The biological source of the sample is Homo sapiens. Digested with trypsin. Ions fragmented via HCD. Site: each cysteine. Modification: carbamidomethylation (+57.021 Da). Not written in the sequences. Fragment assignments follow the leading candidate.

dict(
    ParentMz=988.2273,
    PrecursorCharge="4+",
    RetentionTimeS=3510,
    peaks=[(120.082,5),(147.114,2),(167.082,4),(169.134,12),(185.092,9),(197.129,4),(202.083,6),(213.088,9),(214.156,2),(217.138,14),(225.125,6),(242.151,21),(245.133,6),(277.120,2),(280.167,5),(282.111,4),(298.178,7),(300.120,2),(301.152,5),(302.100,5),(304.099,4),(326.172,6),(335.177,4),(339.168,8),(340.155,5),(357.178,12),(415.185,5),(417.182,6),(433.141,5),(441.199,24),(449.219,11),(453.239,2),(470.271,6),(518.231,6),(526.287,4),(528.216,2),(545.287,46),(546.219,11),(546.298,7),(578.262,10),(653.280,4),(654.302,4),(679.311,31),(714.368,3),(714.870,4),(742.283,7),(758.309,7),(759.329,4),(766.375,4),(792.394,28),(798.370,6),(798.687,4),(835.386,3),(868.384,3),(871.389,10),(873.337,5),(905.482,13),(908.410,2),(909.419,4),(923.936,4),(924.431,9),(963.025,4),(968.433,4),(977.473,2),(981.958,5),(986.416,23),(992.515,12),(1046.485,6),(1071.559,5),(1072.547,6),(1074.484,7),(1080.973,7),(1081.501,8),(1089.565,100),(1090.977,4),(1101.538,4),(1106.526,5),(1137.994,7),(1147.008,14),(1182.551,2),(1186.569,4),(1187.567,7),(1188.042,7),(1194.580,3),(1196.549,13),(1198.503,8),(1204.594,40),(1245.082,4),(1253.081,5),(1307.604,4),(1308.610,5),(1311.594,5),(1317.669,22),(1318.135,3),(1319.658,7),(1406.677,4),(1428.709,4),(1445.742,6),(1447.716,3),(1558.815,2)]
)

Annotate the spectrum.
mz,ion
147.114,y1+ +K
335.177,y3+ +GM
449.219,y4+ +N
578.262,y5+ +E
679.311,y6+ +T
340.155,y6++
792.394,y7+ +L
905.482,y8+ +L
453.239,y8++
992.515,y9+ +S
1089.565,y10+ +P
545.287,y10++
1204.594,y11+ +D
1317.669,y12+ +L
1445.742,y13+ +Q
1558.815,y14+ +L
245.133,b2+ +LM
417.182,b4+ +GD
546.219,b5+ +E
758.309,b7+ +PD
871.389,b8+ +L
986.416,b9+ +D
1198.503,b11+ +PD
1311.594,b12+ +I
908.410,b16++
981.958,b17++ +F
1147.008,b20++ +ESN
1196.549,b21++ +V
1253.081,b22++ +L
1071.559,y10-H2O+
1072.547,y10-NH3+
1186.569,y11-H2O+
1187.567,y11-NH3+
1428.709,y13-NH3+
714.368,y13-H2O++
714.870,y13-NH3++
528.216,b5-H2O+
1080.973,b19-H2O++
1137.994,b20-H2O++
1188.042,b21-NH3++
1308.610,b23-NH3++
217.138,a2+
518.231,a5+
167.082,int PS-H2O
185.092,int PS
202.083,int SN
213.088,int PD
214.156,int LQ-CO
242.151,int LQ
277.120,int FE
280.167,int PSL-H2O
282.111,int DPS-H2O
298.178,int PSL
300.120,int DPS
301.152,int SNV
302.100,int GDE
304.099,int MGD
326.172,int PDL
357.178,int QLD
433.141,int MGDE
441.199,int PDLD
653.280,int PDLDPD
120.082,F immonium

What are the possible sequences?
LMGDEPDLDPDINKDFFESNVLQLDPSLLTENGMK
Certainty: confident, 99%
Could also be: nothing close

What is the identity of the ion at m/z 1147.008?
The ion observed at m/z 1147.008 is b20++. It represents the first 20 residues (LMGDEPDLDPDINKDFFESN), charge 2+.

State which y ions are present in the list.
y1, y3, y4, y5, y6, y7, y8, y9, y10, y11, y12, y13 and y14.

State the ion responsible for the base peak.
The signal at m/z 1089.565 is annotated y10+: the last 10 residues (PSLLTENGMK), charge 1+.